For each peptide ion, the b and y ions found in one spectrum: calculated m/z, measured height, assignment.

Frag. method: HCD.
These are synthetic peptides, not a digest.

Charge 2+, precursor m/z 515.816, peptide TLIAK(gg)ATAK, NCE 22
147.113 50 y1
215.139 709 b2
218.150 40 y2
319.198 60 y3
328.223 200 b3
390.235 70 y4
399.260 60 b4
408.751 599 y7^2+
465.293 50 y8^2+
632.373 190 y5
641.398 50 b5
703.410 679 y6
712.435 30 b6
813.483 30 b7
816.494 999 y7
884.520 40 b8

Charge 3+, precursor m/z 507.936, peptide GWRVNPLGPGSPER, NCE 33
175.119 90 y1
244.108 10 b2
307.164 80 b5^2+
321.664 340 y6^2+
350.175 40 y7^2+
355.690 390 b6^2+
400.209 30 b3
401.214 130 y3
412.232 30 b7^2+
440.743 30 b8^2+
455.243 10 y9^2+
488.246 80 y4
499.278 30 b4
545.268 290 y5
613.320 589 b5
642.321 430 y6
699.342 999 y7
710.373 20 b6
812.426 20 y8
823.457 80 b7
880.479 160 b8

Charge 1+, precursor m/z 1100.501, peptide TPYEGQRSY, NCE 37
199.108 350 b2
269.113 100 y2
362.171 380 b3
425.214 180 y3
491.214 360 b4
548.235 80 b5
553.273 90 y4
610.294 999 y5
676.294 90 b6
739.337 90 y6
832.395 210 b7
902.400 100 y7
919.427 160 b8
999.453 280 y8

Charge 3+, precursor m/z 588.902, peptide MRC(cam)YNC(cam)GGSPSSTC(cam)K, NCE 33
147.113 90 y1
288.149 50 b2
307.143 190 y2
340.158 549 y6^2+
363.147 110 b5^2+
383.674 30 y7^2+
408.191 140 y3
443.162 100 b6^2+
448.180 60 b3
471.673 20 b7^2+
495.223 200 y4
500.183 30 b8^2+
520.710 20 y10^2+
582.255 330 y5
592.226 40 b10^2+
611.243 140 b4
679.308 999 y6
725.286 360 b5
766.340 130 y7
823.361 150 y8
880.383 210 y9
885.316 60 b6
942.338 70 b7
999.359 110 b8
1040.414 40 y10
1086.391 140 b9
1154.457 10 y11

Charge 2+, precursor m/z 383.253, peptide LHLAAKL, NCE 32
132.102 190 y1
251.150 999 b2
260.197 220 y2
317.705 50 b6^2+
326.711 380 y6^2+
331.234 110 y3
364.234 290 b3
402.271 200 y4
435.271 140 b4
506.309 90 b5
515.355 180 y5
634.404 10 b6
652.414 90 y6

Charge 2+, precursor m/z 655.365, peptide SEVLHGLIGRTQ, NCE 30
147.076 180 y1
217.082 360 b2
248.124 30 y2
316.150 549 b3
404.225 20 y3
429.234 80 b4
441.251 829 y8^2+
461.247 260 y4
497.793 230 y9^2+
531.806 60 b10^2+
547.327 170 y10^2+
566.293 240 b5
574.331 200 y5
611.849 20 y11^2+
623.315 110 b6
687.415 150 y6
736.399 120 b7
744.436 999 y7
849.483 70 b8
881.495 579 y8
994.579 140 y9
1093.648 30 y10

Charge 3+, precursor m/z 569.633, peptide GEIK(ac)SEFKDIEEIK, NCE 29
147.113 80 y1
187.071 220 b2
260.197 140 y2
300.155 30 b3
389.239 20 y3
437.748 30 y7^2+
470.261 30 b4
511.282 120 y8^2+
518.282 40 y4
575.803 40 y9^2+
619.319 400 y10^2+
704.372 969 y11^2+
746.393 110 y6
760.914 999 y12^2+
874.488 30 y7
1021.556 40 y8
1150.599 20 y9
1237.631 90 y10

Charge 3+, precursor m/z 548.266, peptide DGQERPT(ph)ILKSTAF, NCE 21
166.086 400 y1
173.056 150 b2
237.123 20 y2
301.114 120 b3
430.157 40 b4
529.270 220 y9^2+
553.298 40 y5
586.258 90 b5
607.321 300 y10^2+
671.842 999 y11^2+
735.871 230 y12^2+
739.356 140 b13^2+
764.382 50 y13^2+

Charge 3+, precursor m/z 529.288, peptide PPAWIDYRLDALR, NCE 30
175.119 50 y1
195.113 20 b2
266.150 20 b3
359.240 70 y3
452.229 20 b4
453.761 999 y7^2+
474.267 10 y4
511.275 30 y8^2+
565.313 10 b5
567.817 60 y9^2+
587.351 20 y5
614.311 20 b10^2+
660.857 170 y10^2+
680.340 260 b6
696.375 240 y11^2+
706.372 10 b12^2+
744.902 609 y12^2+

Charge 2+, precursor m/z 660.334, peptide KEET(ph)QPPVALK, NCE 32
147.113 360 y1
258.145 80 b2
260.197 250 y2
331.234 260 y3
387.187 110 b3
397.160 60 b6^2+
430.302 40 y4
445.686 50 b7^2+
527.355 100 y5
624.408 999 y6
696.260 150 b5
752.466 90 y7
793.313 50 b6
989.434 100 b8
1060.471 160 b9
1062.523 20 y9
1173.555 80 b10
1191.566 30 y10

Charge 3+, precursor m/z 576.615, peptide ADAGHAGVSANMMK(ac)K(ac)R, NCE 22
175.119 120 y1
187.071 50 b2
258.169 100 y3^2+
323.689 170 y4^2+
345.224 270 y2
383.678 60 b9^2+
389.209 260 y5^2+
419.196 50 b10^2+
446.231 260 y6^2+
452.189 10 b5
476.218 490 b11^2+
481.749 80 y7^2+
515.330 899 y3
523.226 10 b6
525.265 50 y8^2+
541.738 440 b12^2+
607.258 50 b13^2+
646.370 999 y4
679.316 160 b8
692.311 60 b14^2+
766.348 130 b9
771.387 100 y14^2+
777.411 330 y5
828.901 30 y15^2+
837.385 240 b10
891.454 170 y6
951.428 500 b11
962.491 20 y7
1082.468 200 b12
1213.509 60 b13

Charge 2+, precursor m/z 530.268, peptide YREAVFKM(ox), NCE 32
166.053 549 y1
294.148 220 y2
320.172 40 b2
441.217 100 y3
447.745 30 b7^2+
448.737 10 y7^2+
449.214 30 b3
520.251 130 b4
540.285 10 y4
611.322 10 y5
619.320 679 b5
740.365 20 y6
766.388 999 b6
894.483 749 b7